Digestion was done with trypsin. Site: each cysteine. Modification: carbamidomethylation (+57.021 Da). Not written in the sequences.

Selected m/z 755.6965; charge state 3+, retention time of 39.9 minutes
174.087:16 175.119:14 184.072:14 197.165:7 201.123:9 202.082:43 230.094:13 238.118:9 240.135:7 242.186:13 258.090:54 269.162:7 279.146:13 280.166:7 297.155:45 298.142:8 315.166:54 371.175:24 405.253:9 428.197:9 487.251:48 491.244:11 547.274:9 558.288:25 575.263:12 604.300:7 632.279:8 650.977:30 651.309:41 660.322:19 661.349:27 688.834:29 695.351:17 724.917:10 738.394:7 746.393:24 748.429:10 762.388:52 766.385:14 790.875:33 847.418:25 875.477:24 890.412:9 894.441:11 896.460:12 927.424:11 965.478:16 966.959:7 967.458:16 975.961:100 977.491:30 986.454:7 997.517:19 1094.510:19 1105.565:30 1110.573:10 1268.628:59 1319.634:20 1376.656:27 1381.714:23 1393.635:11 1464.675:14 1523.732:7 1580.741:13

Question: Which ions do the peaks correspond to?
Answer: 487.251 = y4; 558.288 = y5 +A; 695.351 = y6 +H; 766.385 = y7 +A; 894.441 = y8 +Q; 965.478 = y9 +A; 1319.634 = y13; 660.322 = y13++; 1376.656 = y14 +G; 688.834 = y14++; 1523.732 = y15 +F; 1580.741 = y16 +G; 790.875 = y16++; 847.418 = y17++ +I; 927.424 = y18++ +C; 975.961 = y19++ +P; 650.977 = y19+++; 202.082 = b2 +NS; 315.166 = b3 +I; 651.309 = y13-H2O++; 966.959 = y19-H2O++; 184.072 = b2-H2O; 297.155 = b3-H2O; 298.142 = b3-NH3; 986.454 = b20-H2O++; 174.087 = a2; 201.123 = int. SI; 230.094 = int. PC-CO; 258.090 = int. PC; 371.175 = int. IPC; 428.197 = int. PCIG; 575.263 = int. PCIGF

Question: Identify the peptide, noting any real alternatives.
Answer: NSIPCIGFGPGAEAQAHAPNEK
Confidence: confident
Looks chimeric with: KLYETLTGIQMGR [z=2] - 175.119 = y1; 242.186 = b2; 661.349 = y6; 748.429 = b6; 762.388 = y7; 875.477 = y8; 1105.565 = y10; 1268.628 = y11; 1381.714 = y12